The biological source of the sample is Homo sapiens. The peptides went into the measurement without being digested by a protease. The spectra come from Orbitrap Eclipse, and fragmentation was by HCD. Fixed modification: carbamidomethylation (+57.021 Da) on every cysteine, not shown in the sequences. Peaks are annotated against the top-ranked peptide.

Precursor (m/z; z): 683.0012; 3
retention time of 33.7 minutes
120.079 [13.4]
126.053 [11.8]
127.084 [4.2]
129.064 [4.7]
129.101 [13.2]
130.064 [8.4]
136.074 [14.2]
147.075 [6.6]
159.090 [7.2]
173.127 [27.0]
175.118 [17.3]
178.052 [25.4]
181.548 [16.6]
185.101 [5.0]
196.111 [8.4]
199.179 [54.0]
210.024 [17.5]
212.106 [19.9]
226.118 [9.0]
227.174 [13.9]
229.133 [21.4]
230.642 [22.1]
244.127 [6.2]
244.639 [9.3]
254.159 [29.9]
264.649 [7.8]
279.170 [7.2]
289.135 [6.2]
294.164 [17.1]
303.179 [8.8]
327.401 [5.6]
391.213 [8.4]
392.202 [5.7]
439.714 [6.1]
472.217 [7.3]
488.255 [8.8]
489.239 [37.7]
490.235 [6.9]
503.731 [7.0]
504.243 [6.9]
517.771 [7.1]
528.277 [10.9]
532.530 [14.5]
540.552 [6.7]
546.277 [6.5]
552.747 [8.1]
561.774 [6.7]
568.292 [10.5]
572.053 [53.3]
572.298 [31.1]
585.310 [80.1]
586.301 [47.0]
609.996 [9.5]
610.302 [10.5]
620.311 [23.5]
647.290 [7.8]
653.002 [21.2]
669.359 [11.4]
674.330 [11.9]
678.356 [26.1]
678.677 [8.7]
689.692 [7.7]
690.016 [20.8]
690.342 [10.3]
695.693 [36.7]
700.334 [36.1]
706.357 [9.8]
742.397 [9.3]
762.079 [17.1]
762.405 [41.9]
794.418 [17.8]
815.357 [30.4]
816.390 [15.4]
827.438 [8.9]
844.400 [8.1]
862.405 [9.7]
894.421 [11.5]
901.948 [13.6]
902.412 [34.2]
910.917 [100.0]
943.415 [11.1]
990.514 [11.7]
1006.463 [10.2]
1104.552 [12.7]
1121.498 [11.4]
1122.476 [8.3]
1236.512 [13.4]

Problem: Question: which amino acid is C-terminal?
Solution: R, arginine.

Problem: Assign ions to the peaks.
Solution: 175.12: y1; 303.18: y2; 264.65: y4 2+; 585.31: y5; 700.33: y6; 815.36: y7; 943.42: y8; 472.22: y8 2+; 862.41: y16 2+; 910.92: y17 2+; 227.17: b2; 674.33: b13 2+; 568.29: y5-NH3; 902.41: y17-NH3 2+; 199.18: a2; 620.31: internal-PRPPGD

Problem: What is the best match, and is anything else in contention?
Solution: LLPRPPGDSGNQDDGPQQR [high]

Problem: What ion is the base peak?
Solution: That's y17 2+ at m/z 910.917, in other words the last 17 residues (PRPPGDSGNQDDGPQQR), charge 2+.

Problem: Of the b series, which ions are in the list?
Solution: b2 and b13.

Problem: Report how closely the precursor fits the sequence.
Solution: Against the calculated m/z of 683.0032, the error is -3.0 ppm.